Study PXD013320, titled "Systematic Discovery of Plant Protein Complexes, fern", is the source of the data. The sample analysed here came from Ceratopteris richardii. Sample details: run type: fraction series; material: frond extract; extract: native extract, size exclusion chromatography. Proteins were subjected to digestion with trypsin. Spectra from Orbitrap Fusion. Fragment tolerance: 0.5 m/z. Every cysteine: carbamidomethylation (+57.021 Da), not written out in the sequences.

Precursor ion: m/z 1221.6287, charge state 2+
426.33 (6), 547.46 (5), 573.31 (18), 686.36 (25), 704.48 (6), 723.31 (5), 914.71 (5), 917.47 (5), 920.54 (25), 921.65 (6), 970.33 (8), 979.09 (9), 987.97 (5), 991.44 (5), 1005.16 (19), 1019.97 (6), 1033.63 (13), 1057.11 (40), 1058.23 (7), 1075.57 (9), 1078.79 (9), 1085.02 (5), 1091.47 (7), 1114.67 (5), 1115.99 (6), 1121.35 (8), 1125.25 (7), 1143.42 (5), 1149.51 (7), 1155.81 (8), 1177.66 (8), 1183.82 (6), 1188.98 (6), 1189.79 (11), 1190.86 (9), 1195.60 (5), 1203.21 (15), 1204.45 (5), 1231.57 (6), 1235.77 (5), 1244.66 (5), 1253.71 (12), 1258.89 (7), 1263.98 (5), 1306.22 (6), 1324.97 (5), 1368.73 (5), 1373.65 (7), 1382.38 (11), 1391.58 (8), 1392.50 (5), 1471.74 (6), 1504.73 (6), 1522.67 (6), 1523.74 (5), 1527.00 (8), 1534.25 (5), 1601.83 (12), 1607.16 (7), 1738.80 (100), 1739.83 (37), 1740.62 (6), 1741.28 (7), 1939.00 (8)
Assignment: SGVFLSLPDGTDGYLPTSEVIFK (fairly confident)
Molecular formula: C113H172N24O36
Theoretical neutral mass: 2441.2366 Da
Precursor mass error: +2.6 ppm
Share of listed intensity explained: 47%
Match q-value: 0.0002
Source protein: S1 motif domain-containing protein (KP509_32G048200, A0A8T2QT36)
Residues: 284-306
Species: Ceratopteris richardii
Precursor neutral mass: 2441.243 Da
Stretches of unproven order: S1-L5, S6-L7, P8-T11, G13-Y14, P16-K23
What each peak is:
b6-H2O: 573.31
b7-H2O: 686.36
y17-H2O++: 917.47
y8: 920.54
y8 M+1: 921.65
y9: 1033.63
b12: 1189.79
b12 M+1: 1190.86
y11-H2O: 1235.77
y11: 1253.71
y12: 1368.73
b15-H2O: 1504.73
b15: 1522.67
b15 M+1: 1523.74
b16-H2O: 1601.83
y16: 1738.80
y16 M+1: 1739.83
y18: 1939.00